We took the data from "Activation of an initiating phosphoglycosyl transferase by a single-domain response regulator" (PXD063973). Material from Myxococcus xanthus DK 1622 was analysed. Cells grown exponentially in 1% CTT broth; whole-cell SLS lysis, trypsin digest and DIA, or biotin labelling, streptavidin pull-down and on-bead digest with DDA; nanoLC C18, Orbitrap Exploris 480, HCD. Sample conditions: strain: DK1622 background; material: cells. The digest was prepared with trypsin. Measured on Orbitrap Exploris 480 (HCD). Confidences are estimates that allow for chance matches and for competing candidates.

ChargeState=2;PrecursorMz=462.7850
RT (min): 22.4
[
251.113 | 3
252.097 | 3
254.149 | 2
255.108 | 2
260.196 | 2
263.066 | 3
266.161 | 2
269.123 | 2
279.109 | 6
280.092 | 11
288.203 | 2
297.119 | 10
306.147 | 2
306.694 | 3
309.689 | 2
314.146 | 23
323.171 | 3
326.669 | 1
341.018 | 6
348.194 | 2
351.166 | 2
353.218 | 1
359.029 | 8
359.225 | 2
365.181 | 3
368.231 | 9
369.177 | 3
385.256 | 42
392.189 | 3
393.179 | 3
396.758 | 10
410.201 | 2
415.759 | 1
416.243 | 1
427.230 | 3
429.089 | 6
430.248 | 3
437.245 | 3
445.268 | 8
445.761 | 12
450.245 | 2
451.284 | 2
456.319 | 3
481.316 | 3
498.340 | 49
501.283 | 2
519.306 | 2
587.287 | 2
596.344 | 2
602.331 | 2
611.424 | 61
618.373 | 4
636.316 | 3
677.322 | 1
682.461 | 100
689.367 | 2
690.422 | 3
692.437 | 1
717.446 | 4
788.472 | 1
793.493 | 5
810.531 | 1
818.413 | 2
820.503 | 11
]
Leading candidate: NQAILPLR
Certainty: almost certain, 99%
Competing matches: none in contention
Calculated mass: 923.5553 Da; Cleavages seen: 5 of 7; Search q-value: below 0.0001; Protein: DNA gyrase subunit B (gyrB, O33367); Position in protein: 452-459; Protein's organism: Myxococcus xanthus; Observed mass: 923.555 Da; Stretches of unproven order: N1-Q2, L7-R8
Fragment annotation:
288.203,y2
297.119,b3-NH3
314.146,b3
368.231,y3-NH3
385.256,y3
410.201,b4-NH3
427.230,b4
481.316,y4-NH3
498.340,y4
611.424,y5
682.461,y6
793.493,y7-NH3
Further peaks fit a co-eluting peptide: KHPGVVVIAEESTAWPK (4+, m/z 462.76): b2 266.161, y3 430.248, y4 501.283, b5 519.306, y5 602.331, b6 618.373, y6 689.367, b7 717.446